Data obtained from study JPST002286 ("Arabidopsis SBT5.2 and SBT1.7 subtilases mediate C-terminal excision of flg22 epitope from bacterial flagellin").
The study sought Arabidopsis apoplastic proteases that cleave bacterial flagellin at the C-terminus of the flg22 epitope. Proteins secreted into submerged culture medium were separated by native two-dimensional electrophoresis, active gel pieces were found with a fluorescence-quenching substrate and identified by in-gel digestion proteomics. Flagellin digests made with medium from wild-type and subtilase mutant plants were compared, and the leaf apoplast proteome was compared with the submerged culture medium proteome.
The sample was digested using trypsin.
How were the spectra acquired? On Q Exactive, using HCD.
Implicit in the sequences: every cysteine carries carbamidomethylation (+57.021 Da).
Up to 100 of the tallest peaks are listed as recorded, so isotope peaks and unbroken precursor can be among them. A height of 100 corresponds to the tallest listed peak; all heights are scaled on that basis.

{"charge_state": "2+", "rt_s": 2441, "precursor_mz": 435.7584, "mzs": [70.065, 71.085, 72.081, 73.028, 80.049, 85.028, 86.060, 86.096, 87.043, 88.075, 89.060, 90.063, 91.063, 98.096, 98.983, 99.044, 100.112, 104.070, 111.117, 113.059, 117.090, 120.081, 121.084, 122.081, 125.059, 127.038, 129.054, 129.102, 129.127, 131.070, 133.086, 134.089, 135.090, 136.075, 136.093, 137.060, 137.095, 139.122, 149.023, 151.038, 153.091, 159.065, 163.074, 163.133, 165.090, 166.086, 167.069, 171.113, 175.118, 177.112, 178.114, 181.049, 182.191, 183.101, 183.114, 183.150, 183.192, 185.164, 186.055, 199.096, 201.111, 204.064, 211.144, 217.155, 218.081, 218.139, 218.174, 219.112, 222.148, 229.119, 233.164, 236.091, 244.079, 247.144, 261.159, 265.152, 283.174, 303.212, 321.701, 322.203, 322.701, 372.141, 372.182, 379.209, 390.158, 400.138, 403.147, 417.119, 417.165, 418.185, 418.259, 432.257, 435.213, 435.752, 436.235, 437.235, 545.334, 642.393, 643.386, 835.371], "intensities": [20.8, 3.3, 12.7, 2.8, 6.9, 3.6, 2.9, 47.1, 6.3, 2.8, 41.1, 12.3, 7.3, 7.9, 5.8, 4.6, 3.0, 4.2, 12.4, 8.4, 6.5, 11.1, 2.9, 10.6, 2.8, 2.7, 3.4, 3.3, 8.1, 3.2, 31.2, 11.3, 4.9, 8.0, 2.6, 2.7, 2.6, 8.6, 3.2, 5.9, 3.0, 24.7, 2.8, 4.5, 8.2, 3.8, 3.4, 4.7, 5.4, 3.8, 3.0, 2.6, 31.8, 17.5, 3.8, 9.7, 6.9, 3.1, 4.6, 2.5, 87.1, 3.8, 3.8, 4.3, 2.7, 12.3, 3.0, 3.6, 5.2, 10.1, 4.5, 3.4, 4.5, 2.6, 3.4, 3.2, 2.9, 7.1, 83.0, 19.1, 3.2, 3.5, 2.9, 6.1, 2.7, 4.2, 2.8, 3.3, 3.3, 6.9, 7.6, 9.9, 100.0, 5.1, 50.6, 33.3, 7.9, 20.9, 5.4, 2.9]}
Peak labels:
y1 175.118
y2 303.212
y3 432.257
y4 545.334
y5 642.393
y5(2+) 321.701
y6(2+) 379.209
b2 229.119
p(2+) 435.752
immonium P 70.065
immonium L/I 86.096
y5(2+) isotope 322.203
y5(2+) 2nd isotope 322.701
Rank 1: LDPIEKR [0.80] or other [0.20]